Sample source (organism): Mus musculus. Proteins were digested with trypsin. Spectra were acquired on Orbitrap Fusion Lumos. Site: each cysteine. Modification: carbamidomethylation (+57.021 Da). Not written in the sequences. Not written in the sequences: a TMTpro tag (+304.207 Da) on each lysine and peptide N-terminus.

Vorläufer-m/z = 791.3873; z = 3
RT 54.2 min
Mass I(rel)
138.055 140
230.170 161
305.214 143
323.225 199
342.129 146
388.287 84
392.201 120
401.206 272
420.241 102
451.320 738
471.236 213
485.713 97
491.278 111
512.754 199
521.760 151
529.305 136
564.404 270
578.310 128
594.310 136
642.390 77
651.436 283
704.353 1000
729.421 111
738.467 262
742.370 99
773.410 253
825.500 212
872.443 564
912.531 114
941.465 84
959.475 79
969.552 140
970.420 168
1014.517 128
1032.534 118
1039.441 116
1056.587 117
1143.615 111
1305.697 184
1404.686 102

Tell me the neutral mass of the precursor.
Mass (neutral) 2371.140 Da, computed as (m/z − 1.00728) × 3.

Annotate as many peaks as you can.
{"y1 +K": 451.320, "y2 +L": 564.404, "y3 +S": 651.436, "y4 +S": 738.467, "y5 +S": 825.500, "y6 +S": 912.531, "y7 +G": 969.552, "y8 +S": 1056.587, "y9 +S": 1143.615, "b1 +D": 420.241, "b2 +A": 491.278, "b3 +S": 578.310, "b7": 970.420, "b5-98": 704.353, "b7-98": 872.443, "b8-98": 959.475, "b8-18": 1039.441, "cleaved tag": 305.214}

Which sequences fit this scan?
  DASGS[Phospho]PASTASSGSSSSLK (prob. 99%)

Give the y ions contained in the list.
y1, y2, y3, y4, y5, y6, y7, y8 and y9.